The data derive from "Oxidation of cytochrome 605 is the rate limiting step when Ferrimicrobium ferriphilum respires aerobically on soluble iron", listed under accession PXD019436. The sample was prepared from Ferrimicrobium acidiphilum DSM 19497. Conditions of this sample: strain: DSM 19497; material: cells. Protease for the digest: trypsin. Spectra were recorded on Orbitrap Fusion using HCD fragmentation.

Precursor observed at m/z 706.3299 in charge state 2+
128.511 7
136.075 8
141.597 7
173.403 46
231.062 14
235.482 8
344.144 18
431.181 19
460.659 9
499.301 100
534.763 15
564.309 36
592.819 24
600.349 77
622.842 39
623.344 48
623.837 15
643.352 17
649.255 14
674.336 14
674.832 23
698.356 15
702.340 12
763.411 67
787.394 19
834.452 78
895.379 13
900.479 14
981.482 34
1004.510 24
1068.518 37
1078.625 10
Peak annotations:
y5	499.301
y6	600.349
y7	763.411
y8	834.452
y9	981.482
y10	1068.518
y10++	534.763
b2	231.062
b3	344.144
b4	431.181
b6	649.255
p-CH4SO++	674.336
imm(Y)	136.075
Candidate: DDLSM[Oxidation]AYTPGVAR (99%)
Formula: C59H94N16O22S
Mass error: +0.2 ppm
Bond coverage: 7 of 12
Precursor neutral mass: 1410.645 Da
Order taken from the database: P9-R13